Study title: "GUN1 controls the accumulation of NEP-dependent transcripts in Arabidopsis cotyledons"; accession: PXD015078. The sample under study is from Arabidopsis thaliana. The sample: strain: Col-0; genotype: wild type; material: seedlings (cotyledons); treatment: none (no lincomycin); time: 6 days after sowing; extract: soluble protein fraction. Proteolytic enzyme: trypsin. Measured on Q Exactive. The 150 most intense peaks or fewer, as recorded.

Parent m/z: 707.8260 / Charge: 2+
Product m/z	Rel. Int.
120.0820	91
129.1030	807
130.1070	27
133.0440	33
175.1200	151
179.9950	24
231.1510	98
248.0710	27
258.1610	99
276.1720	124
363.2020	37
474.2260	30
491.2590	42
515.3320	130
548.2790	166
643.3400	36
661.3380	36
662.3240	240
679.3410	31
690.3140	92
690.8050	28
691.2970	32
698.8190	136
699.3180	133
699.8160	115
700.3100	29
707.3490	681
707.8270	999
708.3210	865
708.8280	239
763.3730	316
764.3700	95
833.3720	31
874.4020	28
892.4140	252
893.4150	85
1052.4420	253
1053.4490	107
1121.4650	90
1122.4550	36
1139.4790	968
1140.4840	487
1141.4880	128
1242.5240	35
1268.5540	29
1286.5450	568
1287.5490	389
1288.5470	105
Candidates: {"KFSC(cam)ETNGGSTAR": "secure, 99%"}
Error: +4.8 ppm; Explained intensity: 65%; Cleavages seen: 9 of 12; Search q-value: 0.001; Peptide ends: one end was not made by the enzyme; Residues the ladder does not order: G9-A12
Assignments: imm(F) = 120.0820; imm(C(cam)) = 133.0440; y1 = 175.1200; int(SC(cam)) = 248.0710; b2-18 = 258.1610; b2 = 276.1720; b3 = 363.2020; y5 = 491.2590; y6 = 548.2790; y7 = 662.3240; p-18(2+) = 698.8190; p-18(2+)+i = 699.3180; p-18(2+)+2i = 699.8160; p(2+) = 707.8270; y8 = 763.3730; y8+i = 764.3700; y9-18 = 874.4020; y9 = 892.4140; y9+i = 893.4150; y10 = 1052.4420; y10+i = 1053.4490; y11-18 = 1121.4650; y11 = 1139.4790; y11+i = 1140.4840; y11+2i = 1141.4880; y12 = 1286.5450; y12+i = 1287.5490; y12+2i = 1288.5470